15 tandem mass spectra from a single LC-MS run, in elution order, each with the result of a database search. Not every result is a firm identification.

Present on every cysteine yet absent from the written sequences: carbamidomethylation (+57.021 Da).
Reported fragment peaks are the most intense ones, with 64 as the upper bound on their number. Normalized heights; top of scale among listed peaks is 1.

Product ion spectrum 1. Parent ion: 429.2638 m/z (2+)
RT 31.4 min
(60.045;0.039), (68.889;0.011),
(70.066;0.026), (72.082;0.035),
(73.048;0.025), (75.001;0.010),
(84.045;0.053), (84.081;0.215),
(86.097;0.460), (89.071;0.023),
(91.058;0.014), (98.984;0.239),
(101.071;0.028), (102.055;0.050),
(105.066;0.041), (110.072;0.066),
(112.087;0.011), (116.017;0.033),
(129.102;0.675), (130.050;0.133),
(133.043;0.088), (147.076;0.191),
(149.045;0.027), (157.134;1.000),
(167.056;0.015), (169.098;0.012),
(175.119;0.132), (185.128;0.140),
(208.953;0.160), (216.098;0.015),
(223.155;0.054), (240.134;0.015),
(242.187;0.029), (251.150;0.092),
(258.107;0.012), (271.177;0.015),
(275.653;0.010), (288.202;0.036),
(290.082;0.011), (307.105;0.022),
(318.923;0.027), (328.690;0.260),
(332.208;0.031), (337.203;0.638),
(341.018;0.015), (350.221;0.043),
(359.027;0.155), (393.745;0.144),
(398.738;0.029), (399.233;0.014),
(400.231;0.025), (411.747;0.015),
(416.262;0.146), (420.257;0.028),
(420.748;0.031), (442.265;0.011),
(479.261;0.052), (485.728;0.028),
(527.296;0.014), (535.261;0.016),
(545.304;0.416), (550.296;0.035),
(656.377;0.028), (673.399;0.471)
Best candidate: AIKEQLR
Confidence in the match: near certain
Peak labels: 175.119 is y1, 288.202 is y2, 416.262 is y3, 545.304 is y4, 673.399 is y5, 337.203 is y5++, 393.745 is y6++, 185.128 is b2, 442.265 is b4, 271.177 is y2-NH3, 399.233 is y3-NH3, 527.296 is y4-H2O, 656.377 is y5-NH3, 328.690 is y5-NH3++, 157.134 is a2, 420.257 is precursor-H2O++, 420.748 is precursor-NH3++, 242.187 is int. IK, 258.107 is int. EQ, 84.045 is Imm-E-H2O, 84.081 is Imm-K-NH3, 86.097 is Imm-L/I, 101.071 is Imm-Q, 102.055 is Imm-E, 112.087 is Imm-R-NH3

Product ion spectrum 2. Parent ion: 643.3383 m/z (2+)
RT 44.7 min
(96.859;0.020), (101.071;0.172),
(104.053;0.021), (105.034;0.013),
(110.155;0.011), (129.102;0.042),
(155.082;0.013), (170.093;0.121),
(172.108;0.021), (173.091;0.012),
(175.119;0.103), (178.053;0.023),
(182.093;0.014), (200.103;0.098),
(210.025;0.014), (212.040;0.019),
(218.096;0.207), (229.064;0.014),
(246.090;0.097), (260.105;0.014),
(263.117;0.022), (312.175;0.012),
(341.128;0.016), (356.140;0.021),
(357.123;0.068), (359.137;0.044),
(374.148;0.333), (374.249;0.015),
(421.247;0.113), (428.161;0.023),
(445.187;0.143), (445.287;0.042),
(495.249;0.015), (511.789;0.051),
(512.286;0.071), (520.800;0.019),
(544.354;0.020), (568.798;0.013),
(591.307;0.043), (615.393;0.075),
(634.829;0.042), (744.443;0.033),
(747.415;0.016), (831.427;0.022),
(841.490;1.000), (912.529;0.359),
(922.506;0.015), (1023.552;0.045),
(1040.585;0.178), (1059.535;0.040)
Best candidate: NMQAPEAVAAKR
Confidence in the match: near certain
Peak labels: 175.119 is y1, 374.249 is y3, 445.287 is y4, 544.354 is y5, 615.393 is y6, 744.443 is y7, 841.490 is y8, 421.247 is y8++, 912.529 is y9, 1040.585 is y10, 520.800 is y10++, 246.090 is b2, 374.148 is b3, 445.187 is b4, 1023.552 is y10-NH3, 511.789 is y10-H2O++, 512.286 is y10-NH3++, 229.064 is b2-NH3, 356.140 is b3-H2O, 357.123 is b3-NH3, 428.161 is b4-NH3, 218.096 is a2, 634.829 is precursor-NH3++, 172.108 is int. QA-CO, 200.103 is int. QA, 260.105 is int. MQ, 101.071 is Imm-Q, 104.053 is Imm-M

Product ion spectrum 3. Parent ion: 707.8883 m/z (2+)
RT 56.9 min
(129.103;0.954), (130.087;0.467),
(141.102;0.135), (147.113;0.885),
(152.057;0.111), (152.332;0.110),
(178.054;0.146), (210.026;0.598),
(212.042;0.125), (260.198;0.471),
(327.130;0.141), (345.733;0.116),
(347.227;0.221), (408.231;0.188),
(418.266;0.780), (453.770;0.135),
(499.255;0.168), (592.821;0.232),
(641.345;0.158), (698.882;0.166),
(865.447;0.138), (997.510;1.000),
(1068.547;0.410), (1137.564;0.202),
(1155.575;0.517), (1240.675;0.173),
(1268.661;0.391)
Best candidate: VRQEQQLDASLK
Confidence in the match: very likely
Peak labels: 147.113 is y1, 260.198 is y2, 347.227 is y3, 418.266 is y4, 641.345 is b5, 997.510 is b8, 499.255 is b8++, 1068.547 is b9, 1155.575 is b10, 1268.661 is b11, 129.103 is y1-H2O, 130.087 is y1-NH3, 865.447 is b7-NH3, 1137.564 is b10-H2O, 1240.675 is a11, 698.882 is precursor-H2O++

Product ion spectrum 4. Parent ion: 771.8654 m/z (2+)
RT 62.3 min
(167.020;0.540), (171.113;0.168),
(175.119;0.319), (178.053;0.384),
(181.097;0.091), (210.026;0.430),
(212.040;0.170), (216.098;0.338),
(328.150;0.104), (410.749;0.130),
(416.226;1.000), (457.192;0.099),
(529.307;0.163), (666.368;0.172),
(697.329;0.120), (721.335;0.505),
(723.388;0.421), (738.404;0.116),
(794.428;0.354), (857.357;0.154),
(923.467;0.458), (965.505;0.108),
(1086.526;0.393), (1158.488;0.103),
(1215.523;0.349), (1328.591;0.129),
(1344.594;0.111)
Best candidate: TPEEYEAGHLPGSR
Confidence in the match: near certain
Peak labels: 175.119 is y1, 416.226 is y4, 529.307 is y5, 666.368 is y6, 723.388 is y7, 794.428 is y8, 923.467 is y9, 1086.526 is y10, 721.335 is y13++, 328.150 is b3, 457.192 is b4, 181.097 is b2-H2O, 171.113 is a2
Probably co-isolated: SQLGDSVCSNTGYR (2+, m/z 772.34): 216.098 is b2, 697.329 is y6, 857.357 is y7, 1158.488 is y10, 1328.591 is y12

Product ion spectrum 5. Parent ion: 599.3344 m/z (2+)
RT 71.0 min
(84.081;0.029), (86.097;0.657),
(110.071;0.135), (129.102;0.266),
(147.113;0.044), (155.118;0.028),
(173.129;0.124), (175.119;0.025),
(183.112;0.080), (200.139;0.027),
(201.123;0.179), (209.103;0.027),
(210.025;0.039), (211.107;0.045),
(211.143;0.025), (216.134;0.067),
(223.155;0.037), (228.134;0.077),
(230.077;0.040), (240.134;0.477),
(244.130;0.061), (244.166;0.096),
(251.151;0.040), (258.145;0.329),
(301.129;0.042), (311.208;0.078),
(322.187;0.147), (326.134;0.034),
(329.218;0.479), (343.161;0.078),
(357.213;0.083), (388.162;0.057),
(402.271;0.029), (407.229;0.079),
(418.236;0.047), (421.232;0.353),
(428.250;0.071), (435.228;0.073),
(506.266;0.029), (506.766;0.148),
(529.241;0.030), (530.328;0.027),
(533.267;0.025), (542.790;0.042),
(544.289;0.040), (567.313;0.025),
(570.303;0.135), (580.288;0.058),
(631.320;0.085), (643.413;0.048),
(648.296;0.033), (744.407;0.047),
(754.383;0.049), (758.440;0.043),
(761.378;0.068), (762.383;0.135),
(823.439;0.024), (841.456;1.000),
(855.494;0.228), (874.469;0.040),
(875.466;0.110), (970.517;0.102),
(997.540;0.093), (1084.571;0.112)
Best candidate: LSGVPLSHYPK
Confidence in the match: near certain
Peak labels: 147.113 is y1, 244.166 is y2, 407.229 is y3, 544.289 is y4, 631.320 is y5, 744.407 is y6, 841.456 is y7, 421.232 is y7++, 997.540 is y9, 1084.571 is y10, 542.790 is y10++, 201.123 is b2, 258.145 is b3, 357.213 is b4, 129.102 is y1-H2O, 823.439 is y7-H2O, 183.112 is b2-H2O, 240.134 is b3-H2O, 173.129 is a2, 329.218 is a4, 211.143 is int. PL, 244.130 is int. SGV, 301.129 is int. HY, 388.162 is int. SHY, 84.081 is Imm-K-NH3, 86.097 is Imm-L/I, 110.071 is Imm-H
Probably co-isolated: LAHILDDSGVR (2+, m/z 598.33): 175.119 is y1, 322.187 is b3, 533.267 is y5, 648.296 is y6, 761.378 is y7

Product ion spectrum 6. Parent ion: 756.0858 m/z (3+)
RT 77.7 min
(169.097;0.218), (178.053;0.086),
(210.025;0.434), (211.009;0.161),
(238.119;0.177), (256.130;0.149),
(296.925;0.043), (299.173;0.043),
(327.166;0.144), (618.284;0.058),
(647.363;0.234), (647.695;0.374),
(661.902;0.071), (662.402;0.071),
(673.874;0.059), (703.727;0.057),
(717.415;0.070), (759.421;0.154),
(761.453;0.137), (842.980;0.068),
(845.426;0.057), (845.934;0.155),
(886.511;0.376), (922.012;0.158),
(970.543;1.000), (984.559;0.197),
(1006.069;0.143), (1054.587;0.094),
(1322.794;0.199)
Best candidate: ASPAPASYAQPIKPKPYVPAGR
Confidence in the match: very likely
Peak labels: 759.421 is y7, 984.559 is y9, 1322.794 is y12, 661.902 is y12++, 761.453 is y14++, 842.980 is y15++, 922.012 is y17++, 970.543 is y18++, 1006.069 is y19++, 1054.587 is y20++, 256.130 is b3, 327.166 is b4, 717.415 is y13-NH3++, 238.119 is b3-H2O, 299.173 is a4, 169.097 is int. PA, 618.284 is int. PASYAQ, 662.402 is y12++ iso1

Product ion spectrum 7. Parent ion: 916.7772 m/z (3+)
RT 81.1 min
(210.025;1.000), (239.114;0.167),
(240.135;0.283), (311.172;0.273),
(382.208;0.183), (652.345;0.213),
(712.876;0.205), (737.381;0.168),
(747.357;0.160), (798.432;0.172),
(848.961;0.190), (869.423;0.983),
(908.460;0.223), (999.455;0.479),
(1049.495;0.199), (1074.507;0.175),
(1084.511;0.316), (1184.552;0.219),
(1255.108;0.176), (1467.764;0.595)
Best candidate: AAPAAAQAVAQGHDKLDDEAAGSVEEAR
Confidence in the match: very likely
Peak labels: 747.357 is y7, 999.455 is y19++, 1084.511 is y21++, 1255.108 is y25++, 869.423 is y26+++, 240.135 is b3, 311.172 is b4, 382.208 is b5, 652.345 is b8

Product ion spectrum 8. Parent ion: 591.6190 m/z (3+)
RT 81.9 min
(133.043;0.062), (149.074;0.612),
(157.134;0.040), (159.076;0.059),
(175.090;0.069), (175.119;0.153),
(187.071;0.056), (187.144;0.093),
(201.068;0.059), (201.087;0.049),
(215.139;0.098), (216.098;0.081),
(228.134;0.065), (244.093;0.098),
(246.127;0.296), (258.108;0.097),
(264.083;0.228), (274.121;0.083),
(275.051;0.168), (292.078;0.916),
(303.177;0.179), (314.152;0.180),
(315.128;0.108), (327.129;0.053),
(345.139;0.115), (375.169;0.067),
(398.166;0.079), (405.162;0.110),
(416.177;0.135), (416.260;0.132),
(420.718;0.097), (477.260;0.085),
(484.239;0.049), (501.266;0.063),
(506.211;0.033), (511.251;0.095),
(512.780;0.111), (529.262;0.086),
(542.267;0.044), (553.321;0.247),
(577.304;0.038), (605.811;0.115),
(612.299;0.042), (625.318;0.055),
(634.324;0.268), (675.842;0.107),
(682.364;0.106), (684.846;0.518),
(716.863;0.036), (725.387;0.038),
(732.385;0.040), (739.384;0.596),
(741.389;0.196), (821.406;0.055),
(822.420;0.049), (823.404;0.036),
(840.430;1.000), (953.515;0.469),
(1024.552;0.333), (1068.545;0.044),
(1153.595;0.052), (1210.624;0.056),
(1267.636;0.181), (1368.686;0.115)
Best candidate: MCITGGEALTGEHLQR
Confidence in the match: near certain
Peak labels: 175.119 is y1, 303.177 is y2, 416.260 is y3, 553.321 is y4, 682.364 is y5, 739.384 is y6, 840.430 is y7, 420.718 is y7++, 953.515 is y8, 477.260 is y8++, 1024.552 is y9, 512.780 is y9++, 1153.595 is y10, 577.304 is y10++, 1210.624 is y11, 605.811 is y11++, 1267.636 is y12, 634.324 is y12++, 1368.686 is y13, 684.846 is y13++, 741.389 is y14++, 821.406 is y15++, 292.078 is b2, 405.162 is b3, 506.211 is b4, 822.420 is y7-H2O, 823.404 is y7-NH3, 625.318 is y12-H2O++, 675.842 is y13-H2O++, 732.385 is y14-H2O++, 264.083 is a2, 159.076 is int. TG, 187.071 is int. GE, 187.144 is int. IT-CO, 201.087 is int. EA, 215.139 is int. IT, 216.098 is int. TGG, 244.093 is int. GGE, 246.127 is int. CI-CO, 258.108 is int. GEA, 274.121 is int. CI, 315.128 is int. GGEA, 345.139 is int. TGGE, 375.169 is int. CIT, 133.043 is Imm-C(cam)

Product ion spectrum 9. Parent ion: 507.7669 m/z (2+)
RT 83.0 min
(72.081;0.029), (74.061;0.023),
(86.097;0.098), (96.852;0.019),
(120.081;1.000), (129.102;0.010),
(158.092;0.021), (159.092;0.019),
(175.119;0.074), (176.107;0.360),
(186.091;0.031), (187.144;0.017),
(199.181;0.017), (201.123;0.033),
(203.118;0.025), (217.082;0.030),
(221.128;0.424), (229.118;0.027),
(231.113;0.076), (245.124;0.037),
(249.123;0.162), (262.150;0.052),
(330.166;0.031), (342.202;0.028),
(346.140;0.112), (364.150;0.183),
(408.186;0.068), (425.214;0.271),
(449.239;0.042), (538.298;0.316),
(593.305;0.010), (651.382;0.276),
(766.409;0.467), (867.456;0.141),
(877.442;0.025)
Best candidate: FTDLIYSR
Confidence in the match: near certain
Peak labels: 175.119 is y1, 262.150 is y2, 425.214 is y3, 538.298 is y4, 651.382 is y5, 766.409 is y6, 867.456 is y7, 249.123 is b2, 364.150 is b3, 158.092 is y1-NH3, 245.124 is y2-NH3, 408.186 is y3-NH3, 231.113 is b2-H2O, 346.140 is b3-H2O, 221.128 is a2, 201.123 is int. DL-CO, 217.082 is int. TD, 229.118 is int. DL, 330.166 is int. TDL, 342.202 is int. DLI, 74.061 is Imm-T, 86.097 is Imm-L/I, 120.081 is Imm-F

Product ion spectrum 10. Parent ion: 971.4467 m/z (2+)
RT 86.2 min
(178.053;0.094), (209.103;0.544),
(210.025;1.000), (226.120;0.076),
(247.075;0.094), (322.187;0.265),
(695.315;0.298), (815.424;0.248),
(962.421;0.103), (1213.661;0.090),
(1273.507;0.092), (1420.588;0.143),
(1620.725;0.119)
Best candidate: AHITVFTDTTCPYCQK
Confidence in the match: very likely
Peak labels: 695.315 is y5, 1273.507 is y10, 1420.588 is y11, 1620.725 is y13, 209.103 is b2, 322.187 is b3

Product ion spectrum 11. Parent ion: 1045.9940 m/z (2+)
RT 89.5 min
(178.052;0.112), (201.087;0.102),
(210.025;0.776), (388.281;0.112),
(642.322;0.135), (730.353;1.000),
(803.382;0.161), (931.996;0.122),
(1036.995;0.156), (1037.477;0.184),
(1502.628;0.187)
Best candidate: AEAVDRQALESLCEESQR
Confidence in the match: toss-up
Peak labels: 803.382 is y13++, 201.087 is b2, 642.322 is b6, 1036.995 is precursor-H2O++, 1037.477 is precursor-NH3++

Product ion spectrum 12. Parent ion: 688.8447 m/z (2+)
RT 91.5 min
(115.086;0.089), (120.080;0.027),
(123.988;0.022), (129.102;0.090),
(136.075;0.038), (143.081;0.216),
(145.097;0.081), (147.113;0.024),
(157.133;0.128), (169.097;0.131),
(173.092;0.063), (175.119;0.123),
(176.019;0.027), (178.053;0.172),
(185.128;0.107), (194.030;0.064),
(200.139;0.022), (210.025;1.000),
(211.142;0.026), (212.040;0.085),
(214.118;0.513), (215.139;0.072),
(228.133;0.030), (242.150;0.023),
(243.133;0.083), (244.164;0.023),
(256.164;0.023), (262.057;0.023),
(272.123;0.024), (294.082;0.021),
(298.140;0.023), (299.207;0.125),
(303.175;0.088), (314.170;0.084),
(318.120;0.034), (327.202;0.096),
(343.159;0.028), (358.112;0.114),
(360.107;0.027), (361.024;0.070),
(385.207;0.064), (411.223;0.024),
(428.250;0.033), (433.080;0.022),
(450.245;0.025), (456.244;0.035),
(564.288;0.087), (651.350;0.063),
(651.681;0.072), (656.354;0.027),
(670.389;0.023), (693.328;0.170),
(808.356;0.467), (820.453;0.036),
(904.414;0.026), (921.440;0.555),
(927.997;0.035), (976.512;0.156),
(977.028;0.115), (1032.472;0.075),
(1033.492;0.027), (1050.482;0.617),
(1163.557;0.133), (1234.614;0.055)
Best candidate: AAALELDENFGAR
Confidence in the match: near certain
Peak labels: 175.119 is y1, 303.175 is y3, 450.245 is y4, 564.288 is y5, 693.328 is y6, 808.356 is y7, 921.440 is y8, 1050.482 is y9, 1163.557 is y10, 1234.614 is y11, 143.081 is b2, 214.118 is b3, 327.202 is b4, 456.244 is b5, 904.414 is y8-NH3, 1032.472 is y9-H2O, 115.086 is a2, 299.207 is a4, 428.250 is a5, 157.133 is int. AL-CO, 185.128 is int. AL, 215.139 is int. LE-CO, 243.133 is int. LE, 256.164 is int. AAL, 314.170 is int. ALE, 385.207 is int. AALE, 120.080 is Imm-F

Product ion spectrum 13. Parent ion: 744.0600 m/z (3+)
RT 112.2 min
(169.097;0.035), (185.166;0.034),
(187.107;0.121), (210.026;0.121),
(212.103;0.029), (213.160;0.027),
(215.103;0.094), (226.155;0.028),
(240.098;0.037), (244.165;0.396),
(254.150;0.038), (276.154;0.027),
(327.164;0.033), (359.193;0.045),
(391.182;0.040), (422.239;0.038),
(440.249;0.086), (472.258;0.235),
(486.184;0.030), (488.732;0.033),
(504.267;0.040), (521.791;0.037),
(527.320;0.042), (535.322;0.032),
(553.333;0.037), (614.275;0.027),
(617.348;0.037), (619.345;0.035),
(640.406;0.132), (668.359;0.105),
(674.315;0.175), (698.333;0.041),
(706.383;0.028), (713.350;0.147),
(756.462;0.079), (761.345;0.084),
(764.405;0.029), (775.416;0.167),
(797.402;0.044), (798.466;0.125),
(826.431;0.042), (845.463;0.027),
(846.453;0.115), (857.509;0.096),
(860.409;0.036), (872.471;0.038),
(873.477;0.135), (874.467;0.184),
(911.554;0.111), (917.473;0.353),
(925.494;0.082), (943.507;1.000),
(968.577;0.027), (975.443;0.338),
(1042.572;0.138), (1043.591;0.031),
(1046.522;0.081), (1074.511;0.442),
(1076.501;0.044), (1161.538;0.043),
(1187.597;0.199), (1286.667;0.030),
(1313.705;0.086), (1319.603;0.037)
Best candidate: KGEIVIGTLGTDEPNSFIDPK
Confidence in the match: near certain
Peak labels: 244.165 is y2, 359.193 is y3, 619.345 is y5, 706.383 is y6, 917.473 is y8, 1046.522 is y9, 1161.538 is y10, 1319.603 is y12, 527.320 is b5, 640.406 is b6, 798.466 is b8, 911.554 is b9, 968.577 is b10, 535.322 is b11++, 1313.705 is b13, 226.155 is y2-H2O, 169.097 is b2-NH3, 797.402 is b16-H2O++, 674.315 is int. PNSFID
Probably co-isolated: DVFKPGSDEVIVPAGTLIDEK (3+, m/z 743.73): 215.103 is b2, 276.154 is y2, 391.182 is y3, 504.267 is y4, 617.348 is y5, 775.416 is y7, 846.453 is y8, 943.507 is y9, 975.443 is b9, 1042.572 is y10, 1074.511 is b10, 1187.597 is b11, 1286.667 is b12

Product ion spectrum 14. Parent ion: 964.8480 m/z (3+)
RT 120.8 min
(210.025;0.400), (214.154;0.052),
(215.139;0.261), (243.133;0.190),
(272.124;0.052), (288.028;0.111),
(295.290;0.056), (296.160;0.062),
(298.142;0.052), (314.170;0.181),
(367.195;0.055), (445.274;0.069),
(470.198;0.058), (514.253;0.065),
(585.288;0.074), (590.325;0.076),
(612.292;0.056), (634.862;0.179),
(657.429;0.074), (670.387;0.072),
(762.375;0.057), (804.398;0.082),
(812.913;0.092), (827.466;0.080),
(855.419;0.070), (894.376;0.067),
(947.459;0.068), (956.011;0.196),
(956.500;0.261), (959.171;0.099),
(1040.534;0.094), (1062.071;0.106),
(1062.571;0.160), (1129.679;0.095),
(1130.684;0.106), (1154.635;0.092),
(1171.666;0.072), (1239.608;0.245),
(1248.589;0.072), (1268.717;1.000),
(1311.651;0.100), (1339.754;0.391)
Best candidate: ELAAEAGKPAWDWKAPAENTVLVNAIK
Confidence in the match: very likely
Peak labels: 445.274 is y4, 657.429 is y6, 1171.666 is y11, 1268.717 is y12, 634.862 is y12++, 1339.754 is y13, 670.387 is y13++, 827.466 is y15++, 1062.071 is y19++, 1154.635 is y21++, 243.133 is b2, 314.170 is b3, 514.253 is b5, 585.288 is b6, 1239.608 is b12, 812.913 is b15++, 296.160 is b3-H2O, 367.195 is b4-H2O, 804.398 is b15-NH3++, 215.139 is a2, 959.171 is precursor-NH3+++, 272.124 is int. AAE, 1062.571 is y19++ iso1

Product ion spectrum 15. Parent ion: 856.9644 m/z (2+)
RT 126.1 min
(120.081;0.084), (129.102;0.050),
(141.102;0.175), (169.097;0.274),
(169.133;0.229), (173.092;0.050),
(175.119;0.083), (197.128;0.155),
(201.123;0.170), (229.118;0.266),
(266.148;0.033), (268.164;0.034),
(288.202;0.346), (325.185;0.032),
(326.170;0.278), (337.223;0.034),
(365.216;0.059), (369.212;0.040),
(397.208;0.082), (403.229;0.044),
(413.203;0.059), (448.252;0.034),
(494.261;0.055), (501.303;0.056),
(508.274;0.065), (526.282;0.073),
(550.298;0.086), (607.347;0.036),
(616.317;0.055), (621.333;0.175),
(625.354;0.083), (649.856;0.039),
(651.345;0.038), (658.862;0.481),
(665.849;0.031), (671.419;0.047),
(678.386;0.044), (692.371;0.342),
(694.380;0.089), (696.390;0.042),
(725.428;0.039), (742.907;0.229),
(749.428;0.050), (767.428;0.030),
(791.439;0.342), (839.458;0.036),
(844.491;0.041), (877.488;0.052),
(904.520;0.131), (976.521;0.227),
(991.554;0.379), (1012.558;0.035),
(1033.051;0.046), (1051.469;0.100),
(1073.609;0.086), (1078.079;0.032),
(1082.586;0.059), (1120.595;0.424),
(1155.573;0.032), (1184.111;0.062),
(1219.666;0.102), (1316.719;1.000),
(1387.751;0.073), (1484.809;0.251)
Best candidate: VEPAPVESLVAAFDLR
Confidence in the match: near certain
Peak labels: 175.119 is y1, 288.202 is y2, 403.229 is y3, 550.298 is y4, 621.333 is y5, 692.371 is y6, 791.439 is y7, 904.520 is y8, 991.554 is y9, 1120.595 is y10, 1219.666 is y11, 1316.719 is y12, 658.862 is y12++, 1387.751 is y13, 694.380 is y13++, 1484.809 is y14, 742.907 is y14++, 229.118 is b2, 326.170 is b3, 397.208 is b4, 494.261 is b5, 649.856 is y12-H2O++, 201.123 is a2, 369.212 is a4, 141.102 is int. PA-CO, 169.097 is int. PA, 169.133 is int. PV-CO, 197.128 is int. PV, 266.148 is int. PAP, 268.164 is int. APV, 365.216 is int. PAPV, 413.203 is int. PVES, 526.282 is int. PVESL, 625.354 is int. PVESLV, 120.081 is Imm-F

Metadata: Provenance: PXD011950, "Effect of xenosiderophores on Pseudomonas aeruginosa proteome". The sample material stems from Pseudomonas aeruginosa PAO1. Recorded for this sample: strain: PAO1; material: cell lysate; medium: iron-starvation medium. The proteins had been digested by trypsin. The instrument in this experiment was Q Exactive.